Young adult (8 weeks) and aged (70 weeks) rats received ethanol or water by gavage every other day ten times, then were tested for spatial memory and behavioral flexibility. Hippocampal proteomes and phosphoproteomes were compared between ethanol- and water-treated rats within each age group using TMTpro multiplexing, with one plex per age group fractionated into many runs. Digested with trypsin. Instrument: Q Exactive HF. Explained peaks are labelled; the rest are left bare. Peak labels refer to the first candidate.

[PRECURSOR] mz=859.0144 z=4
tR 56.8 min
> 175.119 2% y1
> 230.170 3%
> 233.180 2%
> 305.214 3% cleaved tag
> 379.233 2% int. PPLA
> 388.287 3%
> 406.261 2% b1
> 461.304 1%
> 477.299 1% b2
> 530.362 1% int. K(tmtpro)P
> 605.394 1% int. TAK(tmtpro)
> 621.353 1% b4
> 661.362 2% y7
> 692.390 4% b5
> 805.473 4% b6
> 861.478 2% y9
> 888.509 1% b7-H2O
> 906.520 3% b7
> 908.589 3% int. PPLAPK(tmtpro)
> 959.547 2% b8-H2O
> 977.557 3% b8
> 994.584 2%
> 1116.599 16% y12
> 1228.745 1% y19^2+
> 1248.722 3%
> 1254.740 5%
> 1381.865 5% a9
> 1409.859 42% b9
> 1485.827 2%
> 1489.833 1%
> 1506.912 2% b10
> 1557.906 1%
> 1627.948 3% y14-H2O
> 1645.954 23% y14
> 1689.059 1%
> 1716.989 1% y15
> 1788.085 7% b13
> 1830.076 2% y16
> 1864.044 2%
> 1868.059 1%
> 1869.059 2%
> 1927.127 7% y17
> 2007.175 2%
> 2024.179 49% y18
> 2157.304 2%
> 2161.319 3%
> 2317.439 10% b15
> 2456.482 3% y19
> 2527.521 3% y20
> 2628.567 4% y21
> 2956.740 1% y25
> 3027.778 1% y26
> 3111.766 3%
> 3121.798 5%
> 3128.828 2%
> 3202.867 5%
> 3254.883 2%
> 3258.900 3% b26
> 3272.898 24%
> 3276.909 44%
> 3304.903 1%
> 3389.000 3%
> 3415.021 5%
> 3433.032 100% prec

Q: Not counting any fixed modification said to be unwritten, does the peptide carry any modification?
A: Affirmative: a TMTpro tag on the N-terminus, a TMTpro tag on K9 and a TMTpro tag on K15.

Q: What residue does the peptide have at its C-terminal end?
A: Arginine (R).

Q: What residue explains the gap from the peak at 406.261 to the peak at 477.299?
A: Peak-to-peak difference 71.038; matches alanine (A), residue mass 71.037.

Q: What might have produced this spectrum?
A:
1. (tmtpro)-TASGALTAK(tmtpro)PPLAPK(tmtpro)PGTTVASGVTAR [99%]

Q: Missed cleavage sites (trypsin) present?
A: Missed sites: 0.

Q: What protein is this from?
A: TBC1 domain family, member 10b (Predicted) (Tbc1d10b, A6I9M3), residues 143 to 169.

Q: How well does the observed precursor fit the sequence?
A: Expected m/z 859.0144; deviation 0.0 ppm.